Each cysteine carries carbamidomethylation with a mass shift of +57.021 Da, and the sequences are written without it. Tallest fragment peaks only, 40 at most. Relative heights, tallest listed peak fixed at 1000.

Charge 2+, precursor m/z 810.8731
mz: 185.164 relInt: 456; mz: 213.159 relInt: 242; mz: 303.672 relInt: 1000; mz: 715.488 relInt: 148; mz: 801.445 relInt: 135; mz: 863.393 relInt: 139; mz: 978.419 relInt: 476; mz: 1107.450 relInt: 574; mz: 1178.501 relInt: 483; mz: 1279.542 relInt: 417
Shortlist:
1) VLETAEDDEEALMR (fairly confident)
Chemical formula: C66H109N17O28S
Theoretical neutral mass: 1619.7349 Da
Bonds covered: 6 of 13
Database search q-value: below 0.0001
From protein: Tetratricopeptide repeat protein (IGS65_001395, A0AAX1K3U3)
Residues: 294-307
Protein's organism: Streptococcus mutans
Labelled peaks: 863.393 is y_7, 978.419 is y_8, 1107.450 is y_9, 1178.501 is y_10, 1279.542 is y_11, 213.159 is b_2, 185.164 is a_2

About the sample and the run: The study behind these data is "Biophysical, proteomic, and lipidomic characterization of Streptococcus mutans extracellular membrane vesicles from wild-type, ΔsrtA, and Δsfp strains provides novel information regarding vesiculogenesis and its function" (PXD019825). Origin (species): Streptococcus mutans serotype C. Recorded for this sample: material: cytoplasmic membrane; medium: Terleckyj defined medium; genotype: wild type. The enzyme used for digestion was trypsin. The mass spectrometer was Q Exactive HF.